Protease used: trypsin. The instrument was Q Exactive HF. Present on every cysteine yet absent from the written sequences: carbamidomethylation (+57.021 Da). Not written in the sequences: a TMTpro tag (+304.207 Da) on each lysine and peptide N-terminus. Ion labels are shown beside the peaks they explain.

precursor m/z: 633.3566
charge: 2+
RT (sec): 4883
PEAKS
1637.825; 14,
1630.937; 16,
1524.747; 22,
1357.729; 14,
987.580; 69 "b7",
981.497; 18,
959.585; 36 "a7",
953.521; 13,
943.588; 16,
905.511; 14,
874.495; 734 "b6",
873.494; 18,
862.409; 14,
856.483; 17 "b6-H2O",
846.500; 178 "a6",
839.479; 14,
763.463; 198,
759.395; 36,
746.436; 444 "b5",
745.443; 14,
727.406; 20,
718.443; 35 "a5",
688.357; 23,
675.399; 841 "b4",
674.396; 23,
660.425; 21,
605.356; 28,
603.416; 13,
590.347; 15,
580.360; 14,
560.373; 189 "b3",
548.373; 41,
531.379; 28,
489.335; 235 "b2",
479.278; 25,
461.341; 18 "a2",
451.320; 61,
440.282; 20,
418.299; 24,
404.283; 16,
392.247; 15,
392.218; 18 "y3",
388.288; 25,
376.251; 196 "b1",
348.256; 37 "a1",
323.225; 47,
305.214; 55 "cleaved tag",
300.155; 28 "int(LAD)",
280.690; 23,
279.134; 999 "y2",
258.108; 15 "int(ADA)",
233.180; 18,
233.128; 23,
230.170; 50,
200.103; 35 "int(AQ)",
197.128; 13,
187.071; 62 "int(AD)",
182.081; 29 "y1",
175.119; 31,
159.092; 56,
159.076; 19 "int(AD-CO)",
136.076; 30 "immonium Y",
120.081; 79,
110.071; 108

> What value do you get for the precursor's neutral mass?
It is 1264.699 Da, since (m/z − 1.00728) × 2 gives that value.

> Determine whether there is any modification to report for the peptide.
No reportable modification.

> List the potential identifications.
ALADAQIPY
Estimated confidence: 99%

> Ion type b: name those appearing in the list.
b1, b2, b3, b4, b5, b6 and b7.

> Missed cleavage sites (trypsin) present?
There are none.

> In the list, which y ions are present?
y1, y2 and y3.